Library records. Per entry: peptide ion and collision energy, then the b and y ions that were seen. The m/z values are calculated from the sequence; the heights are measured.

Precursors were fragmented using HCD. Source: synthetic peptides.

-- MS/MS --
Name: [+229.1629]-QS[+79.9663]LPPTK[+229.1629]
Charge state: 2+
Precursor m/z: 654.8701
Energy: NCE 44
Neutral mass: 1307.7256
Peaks
336.218:4 "y4++",
358.229:41 "b1",
376.276:35 "y1",
477.323:11 "y2",
574.376:45 "y3",
671.429:100 "y4",
784.513:4 "y5"

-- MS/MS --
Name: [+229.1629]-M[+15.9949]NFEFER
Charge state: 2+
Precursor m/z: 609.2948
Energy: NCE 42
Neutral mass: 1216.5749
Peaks
175.119:100 "y1",
304.162:8 "y2",
377.206:4 "b1",
451.230:30 "y3",
491.249:8 "b2",
580.273:5 "y4",
638.317:2 "b3",
727.341:6 "y5",
767.360:6 "b4",
841.384:17 "y6"

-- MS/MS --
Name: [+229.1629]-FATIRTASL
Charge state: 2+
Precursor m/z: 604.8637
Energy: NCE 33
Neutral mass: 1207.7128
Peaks
132.102:9 "y1",
219.134:31 "y2",
290.171:3 "y3",
377.239:29 "b1",
409.758:36 "b5++",
448.276:15 "b2",
460.282:11 "b6++",
495.800:14 "b7++",
539.316:34 "b8++",
547.320:4 "y5",
549.323:100 "b3",
660.404:5 "y6",
662.407:16 "b4",
761.452:9 "y7",
832.489:27 "y8",
990.593:3 "b7"

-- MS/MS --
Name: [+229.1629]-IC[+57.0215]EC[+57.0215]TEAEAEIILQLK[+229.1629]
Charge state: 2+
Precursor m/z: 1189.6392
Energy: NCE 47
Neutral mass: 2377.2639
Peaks
343.254:100 "b1",
376.276:72 "y1",
489.360:33 "y2",
503.285:62 "b2",
617.418:17 "y3",
632.328:58 "b3",
730.502:8 "y4",
792.358:44 "b4",
843.586:7 "y5",
893.406:28 "b5",
1022.448:54 "b6",
1093.486:25 "b7",
1222.528:21 "b8",
1293.565:9 "b9"

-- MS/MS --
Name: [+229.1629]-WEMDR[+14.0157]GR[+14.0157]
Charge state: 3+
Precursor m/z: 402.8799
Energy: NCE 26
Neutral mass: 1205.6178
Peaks
189.135:11 "y1",
208.640:100 "y3++",
246.156:21 "y2",
266.154:4 "y4++",
331.674:74 "y5++",
396.195:10 "y6++",
416.250:11 "b1",
481.242:5 "b5++",
509.753:5 "b6++",
545.292:39 "b2",
676.333:4 "b3",
791.360:21 "b4"